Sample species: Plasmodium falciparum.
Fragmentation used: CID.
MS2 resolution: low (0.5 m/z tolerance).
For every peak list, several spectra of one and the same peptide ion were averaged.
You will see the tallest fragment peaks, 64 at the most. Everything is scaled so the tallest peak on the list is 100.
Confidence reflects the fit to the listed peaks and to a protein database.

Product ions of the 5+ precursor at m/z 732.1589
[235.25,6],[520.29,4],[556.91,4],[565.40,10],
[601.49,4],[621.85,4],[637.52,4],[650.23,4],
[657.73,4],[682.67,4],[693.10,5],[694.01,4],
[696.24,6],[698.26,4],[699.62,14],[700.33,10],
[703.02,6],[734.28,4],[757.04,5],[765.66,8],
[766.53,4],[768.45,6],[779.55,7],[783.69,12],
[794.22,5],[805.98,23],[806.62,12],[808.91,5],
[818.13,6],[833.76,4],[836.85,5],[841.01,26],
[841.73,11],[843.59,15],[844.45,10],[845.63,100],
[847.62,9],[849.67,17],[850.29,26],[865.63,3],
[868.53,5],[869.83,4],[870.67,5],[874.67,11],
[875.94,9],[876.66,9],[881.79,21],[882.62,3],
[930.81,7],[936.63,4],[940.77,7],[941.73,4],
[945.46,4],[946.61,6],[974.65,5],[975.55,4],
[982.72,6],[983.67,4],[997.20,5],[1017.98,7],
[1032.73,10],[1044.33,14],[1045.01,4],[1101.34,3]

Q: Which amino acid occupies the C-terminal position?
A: The residue is lysine (K).

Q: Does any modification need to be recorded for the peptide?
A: The answer is no.

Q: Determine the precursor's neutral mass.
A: The neutral mass is 3655.758 Da, from (m/z − 1.00728) × 5.

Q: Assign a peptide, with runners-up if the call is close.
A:
1. YVQHPENFNILTHALEGYESLHTINESPEFK, 0.99

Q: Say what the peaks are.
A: y4 (520.29), y14^2+ (847.62), y15^2+ (875.94), y18^2+ (1032.73), y21^3+ (805.98), y22^3+ (843.59), y23^3+ (881.79), b7 (868.53), b9^2+ (565.40), b17^2+ (982.72), y7 or b7-H2O (850.29)

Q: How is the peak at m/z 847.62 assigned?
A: The peak at m/z 847.62 comes from y14^2+, that is, the last 14 residues (YESLHTINESPEFK), charge 2+.

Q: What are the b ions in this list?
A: b7, b9 and b17.

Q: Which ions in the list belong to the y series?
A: y4, y14, y15, y18, y21, y22 and y23.